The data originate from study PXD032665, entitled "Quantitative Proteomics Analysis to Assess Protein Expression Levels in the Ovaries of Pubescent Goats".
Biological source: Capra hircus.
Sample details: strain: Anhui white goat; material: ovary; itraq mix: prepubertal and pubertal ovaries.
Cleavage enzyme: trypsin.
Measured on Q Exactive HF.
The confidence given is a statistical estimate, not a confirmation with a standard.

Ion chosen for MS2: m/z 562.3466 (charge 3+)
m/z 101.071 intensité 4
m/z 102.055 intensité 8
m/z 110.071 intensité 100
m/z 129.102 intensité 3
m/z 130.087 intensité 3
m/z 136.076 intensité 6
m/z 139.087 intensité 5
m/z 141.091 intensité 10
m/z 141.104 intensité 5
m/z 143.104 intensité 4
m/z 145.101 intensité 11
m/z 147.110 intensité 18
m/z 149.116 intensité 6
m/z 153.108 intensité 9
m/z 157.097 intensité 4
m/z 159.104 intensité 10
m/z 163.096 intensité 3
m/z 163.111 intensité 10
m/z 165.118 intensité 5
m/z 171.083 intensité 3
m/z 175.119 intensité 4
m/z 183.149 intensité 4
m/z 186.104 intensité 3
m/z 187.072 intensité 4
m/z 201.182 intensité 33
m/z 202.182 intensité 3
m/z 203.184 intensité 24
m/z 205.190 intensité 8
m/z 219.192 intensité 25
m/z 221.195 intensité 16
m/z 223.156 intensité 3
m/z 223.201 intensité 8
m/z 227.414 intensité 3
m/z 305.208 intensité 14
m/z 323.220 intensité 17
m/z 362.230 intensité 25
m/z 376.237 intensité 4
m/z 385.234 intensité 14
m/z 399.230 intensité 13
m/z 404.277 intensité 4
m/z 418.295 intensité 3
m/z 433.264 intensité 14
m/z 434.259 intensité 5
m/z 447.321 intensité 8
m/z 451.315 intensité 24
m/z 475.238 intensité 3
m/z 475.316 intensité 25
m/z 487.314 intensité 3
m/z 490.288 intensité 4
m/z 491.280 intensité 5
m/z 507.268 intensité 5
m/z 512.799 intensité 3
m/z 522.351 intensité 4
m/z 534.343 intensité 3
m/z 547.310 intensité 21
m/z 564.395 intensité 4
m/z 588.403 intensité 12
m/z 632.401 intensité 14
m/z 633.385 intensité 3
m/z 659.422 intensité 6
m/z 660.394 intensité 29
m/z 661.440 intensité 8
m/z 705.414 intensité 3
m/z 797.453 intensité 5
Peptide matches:
1) (itraq8)-QGGLHLNPLK(itraq8)	very high
Modifications: an iTRAQ 8-plex tag on the N-terminus and an iTRAQ 8-plex tag on K10 | Formula: C62[13C]14H129N21[15N]2O19 | Theoretical neutral mass: 1684.0245 Da | Precursor error: -3.9 ppm | Share of listed intensity explained: 37% | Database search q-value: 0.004 | Observed mass: 1684.018 Da | Stretches of unproven order: L6-N7
Peak annotations:
ion	m/z
Q immonium	101.071
H immonium	110.071
whole tag	305.208
b(5)(2+)	399.230
b(1)	433.264
y(1)	451.315
b(2)	490.288
b(7)(2+)	512.799
b(3)	547.310
y(2)	564.395
a(4)	632.401
b(4)	660.394
b(5)	797.453